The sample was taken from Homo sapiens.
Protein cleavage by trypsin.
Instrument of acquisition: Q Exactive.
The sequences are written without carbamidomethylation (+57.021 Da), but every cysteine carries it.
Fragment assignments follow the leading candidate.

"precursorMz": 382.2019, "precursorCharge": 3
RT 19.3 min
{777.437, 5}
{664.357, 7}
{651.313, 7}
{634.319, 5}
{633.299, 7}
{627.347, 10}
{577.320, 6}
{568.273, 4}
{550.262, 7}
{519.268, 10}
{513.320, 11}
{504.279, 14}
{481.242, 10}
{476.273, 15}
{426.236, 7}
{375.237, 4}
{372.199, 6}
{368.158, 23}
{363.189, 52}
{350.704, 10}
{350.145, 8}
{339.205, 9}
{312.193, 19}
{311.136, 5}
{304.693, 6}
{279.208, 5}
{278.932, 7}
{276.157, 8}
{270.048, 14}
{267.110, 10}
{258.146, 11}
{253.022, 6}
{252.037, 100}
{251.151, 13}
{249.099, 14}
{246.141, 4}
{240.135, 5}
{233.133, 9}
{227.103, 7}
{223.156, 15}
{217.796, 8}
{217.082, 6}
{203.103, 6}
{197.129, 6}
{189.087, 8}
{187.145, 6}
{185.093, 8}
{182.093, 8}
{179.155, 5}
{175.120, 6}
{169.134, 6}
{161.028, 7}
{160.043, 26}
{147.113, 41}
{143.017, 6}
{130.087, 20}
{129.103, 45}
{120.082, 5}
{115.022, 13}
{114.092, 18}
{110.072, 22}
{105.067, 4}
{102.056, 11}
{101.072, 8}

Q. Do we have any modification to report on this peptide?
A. None to report.

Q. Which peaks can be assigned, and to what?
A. 147.113: y1, 276.157: y2, 363.189: y3, 476.273: y4, 577.320: y5, 664.357: y6, 777.437: y7, 368.158: b3, 481.242: b4, 568.273: b5, 129.103: y1-18, 130.087: y1-17, 258.146: y2-18, 350.145: b3-18, 550.262: b5-18, 651.313: b6-18, 203.103: a2, 102.056: E immonium, 110.072: H immonium

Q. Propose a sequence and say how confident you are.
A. TEHLSTLSEK
Confidence in the match: 90%